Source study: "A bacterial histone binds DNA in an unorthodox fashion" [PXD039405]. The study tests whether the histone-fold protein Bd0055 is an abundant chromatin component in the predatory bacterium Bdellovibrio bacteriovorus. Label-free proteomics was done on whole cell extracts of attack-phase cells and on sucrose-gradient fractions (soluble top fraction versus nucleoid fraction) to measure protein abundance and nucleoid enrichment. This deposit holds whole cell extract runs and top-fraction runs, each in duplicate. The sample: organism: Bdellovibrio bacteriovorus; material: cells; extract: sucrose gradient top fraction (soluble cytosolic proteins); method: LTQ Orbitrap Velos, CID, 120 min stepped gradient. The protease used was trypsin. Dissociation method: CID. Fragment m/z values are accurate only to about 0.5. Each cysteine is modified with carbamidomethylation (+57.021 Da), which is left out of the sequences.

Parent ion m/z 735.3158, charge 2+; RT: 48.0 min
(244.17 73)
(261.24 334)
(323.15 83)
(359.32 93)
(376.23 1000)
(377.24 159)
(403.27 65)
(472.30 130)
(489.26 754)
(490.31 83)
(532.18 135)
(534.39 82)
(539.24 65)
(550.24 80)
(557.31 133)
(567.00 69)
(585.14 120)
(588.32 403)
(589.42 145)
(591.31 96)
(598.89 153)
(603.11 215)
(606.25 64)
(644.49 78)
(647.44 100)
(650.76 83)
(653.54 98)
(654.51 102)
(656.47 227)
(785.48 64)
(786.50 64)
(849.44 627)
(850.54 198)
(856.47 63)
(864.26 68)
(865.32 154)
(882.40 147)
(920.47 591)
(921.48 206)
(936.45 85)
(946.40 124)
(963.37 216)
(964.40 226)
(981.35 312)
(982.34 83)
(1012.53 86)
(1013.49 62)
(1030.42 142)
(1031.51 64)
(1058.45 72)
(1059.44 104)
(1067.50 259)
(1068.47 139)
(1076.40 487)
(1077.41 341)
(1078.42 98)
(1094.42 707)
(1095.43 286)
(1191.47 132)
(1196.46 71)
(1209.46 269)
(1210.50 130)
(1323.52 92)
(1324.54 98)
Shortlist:
1. GTDEM[Oxidation]ANM[Oxidation]VIDNK, 99%
Modified residues: oxidation on M5 and oxidation on M8; Chemical formula: C57H96N16O25S2; Theoretical neutral mass: 1468.6174 Da; Backbone bonds with an ion: 10 of 12; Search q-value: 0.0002; Protein's organism: Bdellovibrio bacteriovorus
Ions assigned: 261.24: y2, 376.23: y3, 489.26: y4, 588.32: y5, 849.44: y7, 920.47: y8, 1067.50: y9, 534.39: y9++, 1196.46: y10, 598.89: y10++, 656.47: y11++, 403.27: b4, 550.24: b5, 882.40: b8, 981.35: b9, 1094.42: b10, 1209.46: b11, 1323.52: b12, 244.17: y2-NH3, 472.30: y4-NH3, 647.44: y11-H2O++, 532.18: b5-H2O, 864.26: b8-H2O, 865.32: b8-NH3, 963.37: b9-H2O, 964.40: b9-NH3, 1076.40: b10-H2O, 1191.47: b11-H2O, 377.24: y3 iso1, 490.31: y4 iso1, 589.42: y5 iso1, 850.54: y7 iso1, 921.48: y8 iso1, 982.34: b9 iso1, 1068.47: y9 iso1, 1077.41: b10-H2O iso1, 1095.43: b10 iso1, 1210.50: b11 iso1